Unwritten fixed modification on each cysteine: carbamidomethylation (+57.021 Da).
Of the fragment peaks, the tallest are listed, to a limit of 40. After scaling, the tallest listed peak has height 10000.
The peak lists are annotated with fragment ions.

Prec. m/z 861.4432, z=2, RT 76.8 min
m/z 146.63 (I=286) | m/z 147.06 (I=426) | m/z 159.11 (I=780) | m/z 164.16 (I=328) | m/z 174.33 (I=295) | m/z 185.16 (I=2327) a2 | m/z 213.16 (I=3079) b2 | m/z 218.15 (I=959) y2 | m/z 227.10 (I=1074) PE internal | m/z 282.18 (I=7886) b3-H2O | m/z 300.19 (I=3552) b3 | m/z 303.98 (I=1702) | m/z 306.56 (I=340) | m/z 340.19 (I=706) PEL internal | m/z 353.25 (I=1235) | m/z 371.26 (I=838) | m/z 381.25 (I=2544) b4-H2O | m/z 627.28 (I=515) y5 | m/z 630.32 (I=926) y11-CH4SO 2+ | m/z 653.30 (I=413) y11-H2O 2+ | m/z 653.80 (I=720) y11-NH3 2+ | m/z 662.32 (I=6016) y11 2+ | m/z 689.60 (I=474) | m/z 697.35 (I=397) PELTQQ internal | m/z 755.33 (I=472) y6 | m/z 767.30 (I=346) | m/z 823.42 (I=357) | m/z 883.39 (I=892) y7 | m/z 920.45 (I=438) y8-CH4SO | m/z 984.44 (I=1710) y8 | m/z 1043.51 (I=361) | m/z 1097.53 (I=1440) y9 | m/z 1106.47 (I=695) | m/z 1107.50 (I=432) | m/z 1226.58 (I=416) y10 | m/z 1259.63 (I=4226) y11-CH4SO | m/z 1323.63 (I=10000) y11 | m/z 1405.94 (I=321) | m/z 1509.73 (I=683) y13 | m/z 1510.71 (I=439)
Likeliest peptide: VLSVPELTQQM(ox)FDAK
Estimated confidence: very strong, 99%
Mods: oxidation on M11
Chemical formula: C76H124N18O25S
Calculated monoisotopic mass: 1720.8706 Da
Error: +0.7 ppm
Share of listed intensity explained: 84%
Bond coverage: 10 of 14
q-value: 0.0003
Measured neutral mass: 1720.872 Da
Residues whose order the peaks leave open: V1-L2, M11-D13, A14-K15

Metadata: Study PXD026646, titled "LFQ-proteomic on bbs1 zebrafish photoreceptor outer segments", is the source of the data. The biological material was derived from Danio rerio. Protein digestion was performed with trypsin. The fragmentation method was HCD, and the measurements were made on Q Exactive HF.